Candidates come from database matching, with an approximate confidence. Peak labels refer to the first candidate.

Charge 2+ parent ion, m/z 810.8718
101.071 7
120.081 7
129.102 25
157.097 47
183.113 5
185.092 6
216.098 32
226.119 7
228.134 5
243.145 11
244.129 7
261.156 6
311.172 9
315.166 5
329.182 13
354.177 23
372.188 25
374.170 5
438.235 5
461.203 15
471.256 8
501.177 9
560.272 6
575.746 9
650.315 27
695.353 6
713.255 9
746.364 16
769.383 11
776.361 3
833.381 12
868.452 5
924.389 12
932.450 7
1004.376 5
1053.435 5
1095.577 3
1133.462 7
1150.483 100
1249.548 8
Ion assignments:
y(3) +YQK	438.24
y(5) +PD	650.32
y(7) +NC(cam)	924.39
y(8) +E	1053.44
y(9) +P	1150.48
y(9)++	575.75
y(10) +V	1249.55
b(1) +(carb)-L	157.10
b(2) +S	244.13
b(3) +Q	372.19
b(4) +V	471.26
y(9)-NH3	1133.46
b(2)-H2O	226.12
b(3)-H2O	354.18
a(1)	129.10
internal SQ	216.10
internal QV	228.13
internal SQV	315.17
internal PENC(cam)	501.18
internal PENC(cam)PD	713.26
imm(Q)	101.07
Interpretation: (carb)-LSQVPENC(cam)PDYQK - 85%
Calculated mass: 1619.7250 Da
Mass error: +2.5 ppm
Intensity explained: 72%
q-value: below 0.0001
From protein: Lanosterol synthase (Lss, Q8BLN5)
Neutral mass: 1619.729 Da
Order taken from the database: N7-C8, P9-D10, Y11-K13

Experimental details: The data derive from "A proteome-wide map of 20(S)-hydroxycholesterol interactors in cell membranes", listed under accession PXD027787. Sample source (organism): Mus musculus. Sample conditions: strain: NIH3T3; material: cell lysate; extract: biotinylated 20(S)-hydroxycholesterol probe pulldown. Proteolysis was carried out with trypsin. The peptide ions were fragmented by HCD.